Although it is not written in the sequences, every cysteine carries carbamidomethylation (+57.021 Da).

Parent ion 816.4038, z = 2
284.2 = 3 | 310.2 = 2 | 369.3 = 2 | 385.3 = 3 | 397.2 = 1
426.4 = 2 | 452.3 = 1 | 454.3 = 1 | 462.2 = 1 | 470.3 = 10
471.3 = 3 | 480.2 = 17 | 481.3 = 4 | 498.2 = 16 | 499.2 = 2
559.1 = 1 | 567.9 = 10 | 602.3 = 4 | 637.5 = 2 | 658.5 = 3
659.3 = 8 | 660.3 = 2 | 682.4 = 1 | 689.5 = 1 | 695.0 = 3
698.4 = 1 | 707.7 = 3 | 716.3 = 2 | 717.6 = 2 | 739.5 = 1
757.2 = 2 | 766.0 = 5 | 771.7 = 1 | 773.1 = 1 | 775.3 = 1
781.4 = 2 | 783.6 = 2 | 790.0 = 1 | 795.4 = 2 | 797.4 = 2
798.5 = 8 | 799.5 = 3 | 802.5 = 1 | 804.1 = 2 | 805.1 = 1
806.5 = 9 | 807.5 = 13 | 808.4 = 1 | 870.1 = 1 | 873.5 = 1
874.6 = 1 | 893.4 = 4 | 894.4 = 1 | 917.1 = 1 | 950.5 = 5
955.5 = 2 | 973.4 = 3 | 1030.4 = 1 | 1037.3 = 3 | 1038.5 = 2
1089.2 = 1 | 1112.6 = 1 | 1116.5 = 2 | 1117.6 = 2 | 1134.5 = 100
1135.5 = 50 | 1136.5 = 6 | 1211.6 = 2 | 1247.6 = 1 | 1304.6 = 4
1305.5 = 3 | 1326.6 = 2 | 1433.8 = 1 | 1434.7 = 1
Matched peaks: 310.2 = b3-18, 385.3 = b4, 470.3 = a5, 480.2 = b5-18, 481.3 = b5-18 13C, 498.2 = b5, 499.2 = b5 13C, 567.9 = y12^2+, 602.3 = y6, 659.3 = y7, 660.3 = y7 13C, 766.0 = y16^2+, 806.5 = y8, 807.5 = precursor-18^2+, 893.4 = y9, 894.4 = y9 13C, 950.5 = y10, 973.4 = b10, 1134.5 = y12, 1135.5 = y12 13C, 1304.6 = y14, 1305.5 = y14 13C
Candidate peptides: {"TPEGLPSGSFGPTTAGR": "99%"}
Mods: none
Calculated monoisotopic mass: 1630.7951 Da
Cleavages seen: 9 of 16
Neutral mass: 1630.793 Da

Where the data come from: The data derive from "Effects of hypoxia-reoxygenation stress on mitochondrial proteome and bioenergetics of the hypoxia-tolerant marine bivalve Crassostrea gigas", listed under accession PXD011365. The sample material stems from Magallana gigas. Experimental condition: material: gill mitochondria; extract: phosphoprotein-enriched mitochondrial proteins. Digestion enzyme: trypsin. Low-resolution MS/MS; allow 0.5 m/z on fragment masses.